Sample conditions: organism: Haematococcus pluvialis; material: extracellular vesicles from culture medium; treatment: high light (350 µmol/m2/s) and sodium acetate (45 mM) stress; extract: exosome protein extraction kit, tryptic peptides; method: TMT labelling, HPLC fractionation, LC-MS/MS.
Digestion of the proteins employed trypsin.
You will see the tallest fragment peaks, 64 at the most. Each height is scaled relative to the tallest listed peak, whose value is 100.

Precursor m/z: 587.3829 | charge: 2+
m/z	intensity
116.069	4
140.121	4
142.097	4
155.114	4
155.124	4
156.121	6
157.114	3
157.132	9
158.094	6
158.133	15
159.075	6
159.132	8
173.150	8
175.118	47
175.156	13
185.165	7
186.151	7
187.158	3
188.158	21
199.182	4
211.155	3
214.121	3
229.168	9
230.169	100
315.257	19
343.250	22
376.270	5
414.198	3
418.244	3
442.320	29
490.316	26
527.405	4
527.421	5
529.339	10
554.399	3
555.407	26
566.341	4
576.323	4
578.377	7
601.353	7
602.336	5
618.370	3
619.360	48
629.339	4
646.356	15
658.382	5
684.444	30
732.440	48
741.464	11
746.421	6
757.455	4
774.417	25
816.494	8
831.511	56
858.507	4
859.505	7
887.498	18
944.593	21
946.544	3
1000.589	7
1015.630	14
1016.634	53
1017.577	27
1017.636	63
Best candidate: [TMT6plex]-IVIEGGK[TMT6plex] - fairly high, 95%
PTMs: a TMT 6/10/11-plex tag on the N-terminus and a TMT 6/10/11-plex tag on K7
Mass error: -1.9 ppm
Explained intensity: 46%
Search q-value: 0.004
Precursor neutral mass: 1172.751 Da
Residues whose order the peaks leave open: none
Ion assignments: [(230.169, "cleaved tag"), (831.511, "y6"), (732.440, "y5"), (619.360, "y4"), (684.444, "b4"), (442.320, "b2"), (555.407, "b3"), (490.316, "y3"), (343.250, "b1"), (315.257, "a1"), (741.464, "b5"), (601.353, "y4-H2O"), (578.377, "precursor-H2O++"), (602.336, "y4-NH3"), (376.270, "y1"), (527.405, "a3")]